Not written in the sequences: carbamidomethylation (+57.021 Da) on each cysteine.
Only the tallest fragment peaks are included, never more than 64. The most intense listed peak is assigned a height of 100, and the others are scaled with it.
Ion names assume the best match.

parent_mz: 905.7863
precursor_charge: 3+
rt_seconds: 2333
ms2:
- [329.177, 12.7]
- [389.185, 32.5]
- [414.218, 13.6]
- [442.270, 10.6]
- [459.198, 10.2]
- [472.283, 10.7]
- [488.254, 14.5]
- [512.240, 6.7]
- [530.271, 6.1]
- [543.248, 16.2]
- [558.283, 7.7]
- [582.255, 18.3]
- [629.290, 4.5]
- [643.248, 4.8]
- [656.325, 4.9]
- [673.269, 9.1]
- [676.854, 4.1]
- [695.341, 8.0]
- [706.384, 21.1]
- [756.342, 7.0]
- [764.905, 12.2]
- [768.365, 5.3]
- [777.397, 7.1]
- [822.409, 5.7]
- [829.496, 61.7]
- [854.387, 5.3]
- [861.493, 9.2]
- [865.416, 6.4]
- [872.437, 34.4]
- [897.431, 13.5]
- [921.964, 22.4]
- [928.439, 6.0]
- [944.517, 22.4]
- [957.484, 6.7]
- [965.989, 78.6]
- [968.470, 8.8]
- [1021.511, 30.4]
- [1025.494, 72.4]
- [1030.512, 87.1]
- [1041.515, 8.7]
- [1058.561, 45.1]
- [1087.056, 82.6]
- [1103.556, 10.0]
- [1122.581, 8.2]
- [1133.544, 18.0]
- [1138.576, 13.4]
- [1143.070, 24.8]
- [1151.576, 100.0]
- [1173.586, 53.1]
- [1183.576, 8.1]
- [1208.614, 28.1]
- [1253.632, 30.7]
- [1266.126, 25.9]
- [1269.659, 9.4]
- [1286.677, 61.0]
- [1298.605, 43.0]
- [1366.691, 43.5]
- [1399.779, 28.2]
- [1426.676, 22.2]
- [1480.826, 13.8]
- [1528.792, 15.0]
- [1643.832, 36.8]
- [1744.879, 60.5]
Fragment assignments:
ion	m/z
b5	543.248
b6	656.325
y14²⁺	764.905
y15²⁺	822.409
y8	829.496
b8-H2O	854.387
y9	944.517
y18-NH3²⁺	957.484
y18²⁺	965.989
y19-H2O²⁺	1021.511
y19²⁺	1030.512
y10	1058.561
y20²⁺	1087.056
y21-NH3²⁺	1143.070
y21²⁺	1151.576
y11	1173.586
y12-NH3	1269.659
y12	1286.677
y14	1528.792
y15	1643.832
y16	1744.879
ID: NADIELESVTDEIIDNN(deam)GGREIAVK, 0.98
Formula: C113H187N31O46
Mass error: +4.6 ppm
Bonds covered: 12 of 24
Order not shown by the fragments: N1-I4, S8-V9, E12-I13, G18-K25

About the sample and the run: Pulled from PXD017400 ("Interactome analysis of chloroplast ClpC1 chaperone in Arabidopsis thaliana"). The sample derives from Arabidopsis thaliana. Sample conditions: material: rosette leaf, StrepTactin affinity eluate. Proteins were proteolysed with trypsin. Instrument: Q Exactive.